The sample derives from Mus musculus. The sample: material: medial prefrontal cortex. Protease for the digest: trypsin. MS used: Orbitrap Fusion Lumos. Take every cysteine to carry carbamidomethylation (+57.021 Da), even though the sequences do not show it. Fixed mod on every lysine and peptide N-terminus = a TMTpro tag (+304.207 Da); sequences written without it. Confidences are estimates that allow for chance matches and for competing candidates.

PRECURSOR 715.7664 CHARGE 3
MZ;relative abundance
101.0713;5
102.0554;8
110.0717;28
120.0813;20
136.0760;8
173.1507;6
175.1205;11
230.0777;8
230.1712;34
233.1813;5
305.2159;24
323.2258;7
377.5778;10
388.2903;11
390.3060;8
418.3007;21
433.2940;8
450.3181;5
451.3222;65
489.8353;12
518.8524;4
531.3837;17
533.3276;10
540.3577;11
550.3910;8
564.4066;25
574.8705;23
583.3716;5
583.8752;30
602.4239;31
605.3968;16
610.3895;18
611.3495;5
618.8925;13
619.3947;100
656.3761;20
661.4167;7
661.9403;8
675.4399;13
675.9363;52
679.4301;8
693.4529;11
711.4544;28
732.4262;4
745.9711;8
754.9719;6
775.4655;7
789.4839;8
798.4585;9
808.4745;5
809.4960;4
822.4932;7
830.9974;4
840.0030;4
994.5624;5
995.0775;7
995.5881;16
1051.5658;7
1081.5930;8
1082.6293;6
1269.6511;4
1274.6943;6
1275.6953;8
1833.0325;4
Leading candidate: LDKVSWEEVK
Assignment confidence: 99%
Competing matches: none close
PTMs: only the fixed ones | Elemental formula: C80[13C]21H164N16[15N]6O27 | Calculated mass: 2144.2663 Da | Protein's organism: Mus musculus | Precursor neutral mass: 2144.277 Da
Matched peaks:
y(1)+ 451.3222
y(2)+ 550.3910
y(3)+ 679.4301
y(4)+ 808.4745
y(5)+ 994.5624
y(6)+ 1081.5930
b(1)+ 418.3007
b(2)+ 533.3276
b(8)++ 798.4585
y(3)-H2O+ 661.4167
a(1)+ 390.3060
immonium E 102.0554
cleaved tag 305.2159